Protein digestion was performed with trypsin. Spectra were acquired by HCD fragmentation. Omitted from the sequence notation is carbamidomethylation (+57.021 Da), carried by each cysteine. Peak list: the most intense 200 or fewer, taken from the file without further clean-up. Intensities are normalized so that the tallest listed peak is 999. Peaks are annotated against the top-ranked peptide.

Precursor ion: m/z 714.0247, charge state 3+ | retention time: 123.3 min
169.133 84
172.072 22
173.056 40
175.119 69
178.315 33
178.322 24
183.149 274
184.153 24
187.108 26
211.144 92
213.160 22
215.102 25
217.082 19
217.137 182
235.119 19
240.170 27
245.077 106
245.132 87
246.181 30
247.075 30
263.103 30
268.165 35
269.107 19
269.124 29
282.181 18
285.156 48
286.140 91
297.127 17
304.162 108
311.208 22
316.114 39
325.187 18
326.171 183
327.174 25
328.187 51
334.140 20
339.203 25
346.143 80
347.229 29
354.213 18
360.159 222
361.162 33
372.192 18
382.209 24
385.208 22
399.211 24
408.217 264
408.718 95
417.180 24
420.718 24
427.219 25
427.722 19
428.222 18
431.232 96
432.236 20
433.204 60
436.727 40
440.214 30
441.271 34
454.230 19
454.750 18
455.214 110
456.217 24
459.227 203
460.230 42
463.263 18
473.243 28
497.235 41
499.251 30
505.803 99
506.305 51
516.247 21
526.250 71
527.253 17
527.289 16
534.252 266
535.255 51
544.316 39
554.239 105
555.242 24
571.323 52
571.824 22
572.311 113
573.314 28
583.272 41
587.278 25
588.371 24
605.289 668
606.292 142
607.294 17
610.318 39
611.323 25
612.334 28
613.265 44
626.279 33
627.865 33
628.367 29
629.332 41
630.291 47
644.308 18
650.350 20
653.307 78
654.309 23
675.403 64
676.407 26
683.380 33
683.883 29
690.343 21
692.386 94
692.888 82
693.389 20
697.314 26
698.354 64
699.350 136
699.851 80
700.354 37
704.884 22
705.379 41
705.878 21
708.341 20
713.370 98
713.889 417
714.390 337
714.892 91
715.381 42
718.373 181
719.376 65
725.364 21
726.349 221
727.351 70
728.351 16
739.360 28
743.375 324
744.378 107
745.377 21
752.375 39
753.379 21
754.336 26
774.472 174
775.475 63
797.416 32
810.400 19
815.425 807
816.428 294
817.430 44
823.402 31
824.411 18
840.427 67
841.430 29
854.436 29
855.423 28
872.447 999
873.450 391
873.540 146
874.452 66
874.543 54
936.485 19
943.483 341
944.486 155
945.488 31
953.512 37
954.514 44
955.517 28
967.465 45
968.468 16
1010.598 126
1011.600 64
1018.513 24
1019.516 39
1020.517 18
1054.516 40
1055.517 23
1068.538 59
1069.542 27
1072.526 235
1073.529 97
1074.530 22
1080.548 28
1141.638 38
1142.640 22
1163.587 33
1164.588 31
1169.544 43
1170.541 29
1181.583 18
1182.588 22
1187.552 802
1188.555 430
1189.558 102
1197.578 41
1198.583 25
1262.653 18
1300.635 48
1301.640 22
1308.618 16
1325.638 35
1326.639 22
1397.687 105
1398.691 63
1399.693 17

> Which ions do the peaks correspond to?
175.119	y1 +R
304.162	y2 +E
433.204	y3 +E
534.252	y4 +T
605.289	y5 +A
718.373	y6 +I
815.425	y7 +P
408.217	y7^2
872.447	y8 +G
436.727	y8^2
943.483	y9 +A
1072.526	y10 +E
1187.552	y11 +D
1300.635	y12 +I
1397.687	y13 +P
699.350	y13^2
245.132	b2 +IM
360.159	b3 +D
459.227	b4 +V
572.311	b5 +L
629.332	b6 +G
743.375	b7 +N
840.427	b8 +P
953.512	b9 +I
1068.538	b10 +D
1197.578	b11 +E
1325.638	b13 +AG
587.278	y5-H2O
797.416	y7-H2O
399.211	y7-H2O^2
854.436	y8-H2O
855.423	y8-NH3
1054.516	y10-H2O
1169.544	y11-H2O
690.343	y13-H2O^2
725.364	b7-H2O
726.349	b7-NH3
823.402	b8-NH3
936.485	b9-NH3
1308.618	b13-NH3
217.137	a2
431.232	a4
544.316	a5
715.381	a7
172.072	int GN
183.149	int PI-CO
187.108	int DV-CO
211.144	int PI
213.160	int VL
215.102	int DV
217.082	int DE-CO
245.077	int DE
247.075	int MD
268.165	int GPI
269.124	int GNP
282.181	int PIA
285.156	int LGN
316.114	int DEA
325.187	int NPI
326.171	int PID
328.187	int DVL
339.203	int AGPI
346.143	int MDV
382.209	int LGNP
385.208	int DVLG
440.214	int NPID
455.214	int PIDE
526.250	int PIDEA
583.272	int PIDEAG
184.153	int PI-CO+i
327.174	int PID+i
361.162	b3+i
408.718	y7^2+i
432.236	a4+i
456.217	int PIDE+i
460.230	b4+i
527.253	int PIDEA+i
535.255	y4+i
573.314	b5+i
606.292	y5+i
607.294	y5+2i
699.851	y13^2+i
700.354	y13^2+2i
719.376	y6+i
727.351	b7-NH3+i
728.351	b7-NH3+2i
744.378	b7+i
745.377	b7+2i
816.428	y7+i
817.430	y7+2i
824.411	b8-NH3+i
841.430	b8+i
873.450	y8+i
874.452	y8+2i
944.486	y9+i
945.488	y9+2i
954.514	b9+i
955.517	b9+2i
1055.517	y10-H2O+i
1069.542	b10+i
1073.529	y10+i
1074.530	y10+2i
1170.541	y11-H2O+i
1188.555	y11+i
1189.558	y11+2i
1198.583	b11+i
1301.640	y12+i
1326.639	b13+i
1398.691	y13+i
1399.693	y13+2i

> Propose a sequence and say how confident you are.
IMDVLGNPIDEAGPIATEER
Posterior probability: 99%
Could also be: none in contention

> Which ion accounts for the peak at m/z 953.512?
The peak at m/z 953.512 comes from b9, that is, the first 9 residues (IMDVLGNPI), charge 1+.

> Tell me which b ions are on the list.
b2, b3, b4, b5, b6, b7, b8, b9, b10, b11 and b13.

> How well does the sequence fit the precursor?
From the calculated m/z, 714.0245, an error of +0.2 ppm follows.

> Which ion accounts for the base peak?
Peak at m/z 872.447, assigned y8: the last 8 residues (GPIATEER), charge 1+.